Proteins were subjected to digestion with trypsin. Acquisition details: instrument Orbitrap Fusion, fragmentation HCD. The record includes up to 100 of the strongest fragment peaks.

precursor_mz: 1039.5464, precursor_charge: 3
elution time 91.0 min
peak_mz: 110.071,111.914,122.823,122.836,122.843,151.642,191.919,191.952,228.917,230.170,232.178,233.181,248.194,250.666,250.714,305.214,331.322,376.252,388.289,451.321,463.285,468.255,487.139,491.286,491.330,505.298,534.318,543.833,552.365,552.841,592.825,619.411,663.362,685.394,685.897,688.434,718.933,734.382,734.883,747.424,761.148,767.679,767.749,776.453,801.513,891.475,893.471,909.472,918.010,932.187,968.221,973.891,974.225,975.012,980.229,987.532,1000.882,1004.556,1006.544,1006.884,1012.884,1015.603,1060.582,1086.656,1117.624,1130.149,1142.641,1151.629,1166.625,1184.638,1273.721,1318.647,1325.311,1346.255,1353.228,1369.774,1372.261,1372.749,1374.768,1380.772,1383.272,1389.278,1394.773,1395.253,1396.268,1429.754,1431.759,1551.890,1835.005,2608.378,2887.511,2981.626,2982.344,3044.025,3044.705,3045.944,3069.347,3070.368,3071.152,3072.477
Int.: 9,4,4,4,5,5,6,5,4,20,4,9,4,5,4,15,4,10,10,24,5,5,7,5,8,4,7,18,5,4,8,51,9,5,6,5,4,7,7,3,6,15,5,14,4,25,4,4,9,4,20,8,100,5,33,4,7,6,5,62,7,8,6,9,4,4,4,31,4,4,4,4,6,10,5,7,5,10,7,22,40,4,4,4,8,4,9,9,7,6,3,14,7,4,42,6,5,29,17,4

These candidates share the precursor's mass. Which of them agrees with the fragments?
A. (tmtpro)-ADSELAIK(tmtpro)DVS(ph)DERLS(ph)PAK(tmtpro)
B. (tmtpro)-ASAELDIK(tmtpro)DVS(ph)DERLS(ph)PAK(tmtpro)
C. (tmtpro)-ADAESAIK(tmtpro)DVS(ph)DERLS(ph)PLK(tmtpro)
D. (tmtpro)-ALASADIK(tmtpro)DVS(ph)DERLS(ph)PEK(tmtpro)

Choose B, (tmtpro)-ASAELDIK(tmtpro)DVS(ph)DERLS(ph)PAK(tmtpro).

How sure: confident
Marked peaks:
mz,ion
305.214,whole tag
376.252,b1
451.321,y1
463.285,b2
534.318,b3
543.833,y7-H3PO4++
592.825,y7++
619.411,y3
663.362,b4
688.434,y4-H3PO4
718.933,b8++
734.382,y10-H3PO4++
734.883,y10-H3PO4++ iso1
776.453,b5
801.513,y5-H3PO4
891.475,b6
909.472,b11++
918.010,b12-H3PO4++
1004.556,b7
1006.884,parent-H3PO4+++
1060.582,b14-H3PO4++
1086.656,y7-H3PO4
1166.625,y7-H2O
1184.638,y7
1551.890,b9
1835.005,b12-H3PO4